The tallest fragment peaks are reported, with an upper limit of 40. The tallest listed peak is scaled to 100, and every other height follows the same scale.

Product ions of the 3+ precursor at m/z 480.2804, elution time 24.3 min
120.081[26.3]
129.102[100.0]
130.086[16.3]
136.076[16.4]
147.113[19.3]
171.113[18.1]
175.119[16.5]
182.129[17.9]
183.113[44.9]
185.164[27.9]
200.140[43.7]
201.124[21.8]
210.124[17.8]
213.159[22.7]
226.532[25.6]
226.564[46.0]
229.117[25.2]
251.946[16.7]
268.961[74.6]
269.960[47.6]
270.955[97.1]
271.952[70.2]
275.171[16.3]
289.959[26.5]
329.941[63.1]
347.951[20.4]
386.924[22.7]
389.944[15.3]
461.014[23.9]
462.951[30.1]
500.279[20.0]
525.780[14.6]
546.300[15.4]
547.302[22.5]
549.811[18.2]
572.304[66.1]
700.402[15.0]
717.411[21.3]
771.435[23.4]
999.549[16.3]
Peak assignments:
129.102 → y1-H2O+
130.086 → y1-NH3+
147.113 → y1+
200.140 → a2+
210.124 → b2-H2O+
275.171 → y2+
500.279 → y9++
549.811 → y10++
572.304 → y5+
700.402 → y6+
771.435 → y7+
999.549 → y9+
Sequence: QVIVEVAKPAEQK 0.99
Molecular formula: C64H111N17O20; Bonds covered: 7 of 12; Order not fixed by the main ion series: Q1-I3, E5-V6, P9-E11

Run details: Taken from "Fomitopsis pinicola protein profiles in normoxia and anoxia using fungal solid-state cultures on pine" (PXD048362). Sample: Fomitopsis pinicola. The proteins were cleaved with trypsin. Measured on Orbitrap Exploris 480.